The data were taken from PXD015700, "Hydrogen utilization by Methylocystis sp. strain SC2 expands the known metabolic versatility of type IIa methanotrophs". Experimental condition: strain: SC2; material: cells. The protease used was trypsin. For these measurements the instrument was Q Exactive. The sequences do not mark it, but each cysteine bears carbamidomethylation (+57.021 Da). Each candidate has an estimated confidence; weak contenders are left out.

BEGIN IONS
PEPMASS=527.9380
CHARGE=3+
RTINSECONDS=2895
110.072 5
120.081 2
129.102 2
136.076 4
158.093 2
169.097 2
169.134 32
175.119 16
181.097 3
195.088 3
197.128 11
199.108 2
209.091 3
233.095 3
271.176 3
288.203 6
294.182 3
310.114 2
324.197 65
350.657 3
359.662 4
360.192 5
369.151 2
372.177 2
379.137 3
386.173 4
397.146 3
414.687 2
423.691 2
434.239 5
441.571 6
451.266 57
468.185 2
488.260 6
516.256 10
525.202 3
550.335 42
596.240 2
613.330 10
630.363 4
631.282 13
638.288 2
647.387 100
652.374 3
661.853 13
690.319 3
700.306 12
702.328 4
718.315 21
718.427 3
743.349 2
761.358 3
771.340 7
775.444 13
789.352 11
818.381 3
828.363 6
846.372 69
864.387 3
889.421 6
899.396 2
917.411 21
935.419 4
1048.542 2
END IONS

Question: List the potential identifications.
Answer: EPLGHDSAGAPVYLR
ID confidence: confident
Could also be: none found

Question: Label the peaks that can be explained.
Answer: 175.119 [y1+], 288.203 [y2+], 451.266 [y3+], 550.335 [y4+], 647.387 [y5+], 324.197 [y5++], 718.427 [y6+], 775.444 [y7+], 1048.542 [y10+], 864.387 [b9+], 935.419 [b10+], 158.093 [y1-NH3+], 271.176 [y2-NH3+], 434.239 [y3-NH3+], 630.363 [y5-NH3+], 209.091 [b2-H2O+], 516.256 [b5-H2O+], 631.282 [b6-H2O+], 718.315 [b7-H2O+], 359.662 [b7-H2O++], 789.352 [b8-H2O+], 846.372 [b9-H2O+], 423.691 [b9-H2O++], 917.411 [b10-H2O+], 199.108 [a2+], 169.097 [internal-AP], 169.134 [internal-PV-CO], 195.088 [internal-GH], 197.128 [internal-PV], 310.114 [internal-GHD], 360.192 [internal-PVY], 397.146 [internal-GHDS], 110.072 [immonium H], 136.076 [immonium Y]

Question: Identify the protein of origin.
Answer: Aconitate hydratase (acnA, A0ABX6EJ83, Methylocystis rosea), residues 576 to 590.